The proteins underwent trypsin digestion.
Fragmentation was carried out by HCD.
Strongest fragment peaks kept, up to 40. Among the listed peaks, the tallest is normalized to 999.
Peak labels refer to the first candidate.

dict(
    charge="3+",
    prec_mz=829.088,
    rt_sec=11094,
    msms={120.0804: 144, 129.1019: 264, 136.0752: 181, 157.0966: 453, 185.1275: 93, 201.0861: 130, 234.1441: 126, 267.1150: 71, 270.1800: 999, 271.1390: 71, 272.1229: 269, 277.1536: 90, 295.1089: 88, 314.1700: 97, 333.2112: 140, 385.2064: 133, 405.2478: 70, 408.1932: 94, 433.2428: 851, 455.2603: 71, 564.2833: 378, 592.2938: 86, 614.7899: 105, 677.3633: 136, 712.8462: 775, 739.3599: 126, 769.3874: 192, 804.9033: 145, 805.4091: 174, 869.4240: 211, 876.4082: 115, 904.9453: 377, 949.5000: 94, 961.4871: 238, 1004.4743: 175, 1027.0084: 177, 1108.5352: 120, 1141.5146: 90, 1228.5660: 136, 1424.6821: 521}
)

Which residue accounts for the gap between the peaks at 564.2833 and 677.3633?
Observed difference: 113.0800. Matching residue: leucine or isoleucine (L/I). Residue mass: 113.0841.

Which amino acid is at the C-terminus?
K, that is, lysine.

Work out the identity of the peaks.
- 234.1441: y2 +SK
- 333.2112: y3 +V
- 592.2938: y6 +SGD
- 739.3599: y7 +F
- 876.4082: y8 +H
- 1004.4743: y10 +GA
- 1228.5660: y12 +SH
- 614.7899: y12²⁺
- 1424.6821: y14 +PV
- 712.8462: y14²⁺
- 769.3874: y15²⁺ +L
- 804.9033: y16²⁺ +A
- 869.4240: y17²⁺ +E
- 904.9453: y18²⁺ +A
- 961.4871: y19²⁺ +L
- 1027.0084: y20²⁺ +M
- 1108.5352: y21²⁺ +Y
- 157.0966: b1 +(carb)-L
- 270.1800: b2 +L
- 433.2428: b3 +Y
- 564.2833: b4 +M
- 677.3633: b5 +L
- 129.1019: a1
- 405.2478: a3
- 185.1275: int. LA
- 201.0861: int. AE
- 267.1150: int. YM-CO
- 272.1229: int. AEA
- 277.1536: int. LY
- 295.1089: int. YM
- 314.1700: int. LAE
- 385.2064: int. LAEA
- 408.1932: int. LYM
- 120.0804: imm F
- 136.0752: imm Y
- 805.4091: y16²⁺ M+1

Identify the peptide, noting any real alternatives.
(carb)-LLYMLAEALPVSHGAHFSGDVSK
Estimated confidence: 99%

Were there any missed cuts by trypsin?
It has none.

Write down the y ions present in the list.
y2, y3, y6, y7, y8, y10, y12, y14, y15, y16, y17, y18, y19, y20 and y21.